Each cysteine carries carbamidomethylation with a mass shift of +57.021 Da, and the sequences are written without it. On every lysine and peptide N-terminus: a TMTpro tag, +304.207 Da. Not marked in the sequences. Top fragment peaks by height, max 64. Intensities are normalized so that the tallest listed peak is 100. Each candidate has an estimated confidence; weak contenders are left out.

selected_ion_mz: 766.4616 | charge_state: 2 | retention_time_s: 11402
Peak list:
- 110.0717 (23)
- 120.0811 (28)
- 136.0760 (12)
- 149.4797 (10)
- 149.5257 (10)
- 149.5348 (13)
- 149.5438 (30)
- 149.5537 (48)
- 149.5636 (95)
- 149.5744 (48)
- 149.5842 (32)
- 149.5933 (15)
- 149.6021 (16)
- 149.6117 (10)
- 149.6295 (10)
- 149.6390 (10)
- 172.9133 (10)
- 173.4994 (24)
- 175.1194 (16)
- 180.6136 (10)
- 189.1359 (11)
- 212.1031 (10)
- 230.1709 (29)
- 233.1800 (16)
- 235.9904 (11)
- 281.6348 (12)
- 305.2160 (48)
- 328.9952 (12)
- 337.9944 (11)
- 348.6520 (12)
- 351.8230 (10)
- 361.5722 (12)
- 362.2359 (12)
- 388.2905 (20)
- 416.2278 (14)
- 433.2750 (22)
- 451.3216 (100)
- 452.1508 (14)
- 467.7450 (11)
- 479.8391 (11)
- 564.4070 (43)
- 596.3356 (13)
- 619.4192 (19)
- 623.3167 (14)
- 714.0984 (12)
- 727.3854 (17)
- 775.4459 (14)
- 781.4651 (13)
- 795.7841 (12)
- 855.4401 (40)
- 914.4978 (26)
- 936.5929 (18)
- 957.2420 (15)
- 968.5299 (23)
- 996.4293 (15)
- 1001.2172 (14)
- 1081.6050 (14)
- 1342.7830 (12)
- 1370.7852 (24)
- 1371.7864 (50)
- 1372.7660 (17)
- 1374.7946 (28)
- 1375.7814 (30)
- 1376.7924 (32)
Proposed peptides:
1) GAYMQLLK | firm
PTMs: only the fixed ones
Elemental formula: C58[13C]14H120N12[15N]4O17S
Bond coverage: 7 of 7
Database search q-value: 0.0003
Protein match: Interferon-induced very large GTPase 1 (Gvin1, Q80SU7)
Protein positions: 1523-1530
Species: Mus musculus
Measured neutral mass: 1530.909 Da
Peak labels:
451.3216 → y1
564.4070 → y2
936.5929 → y5
362.2359 → b1
433.2750 → b2
596.3356 → b3
727.3854 → b4
855.4401 → b5
968.5299 → b6
1081.6050 → b7
136.0760 → imm(Y)
305.2160 → intact tag

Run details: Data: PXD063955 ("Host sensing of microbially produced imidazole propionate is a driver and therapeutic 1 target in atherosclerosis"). organism=Mus musculus. The protease here was trypsin. Fragmentation: HCD; instrument: Orbitrap Fusion.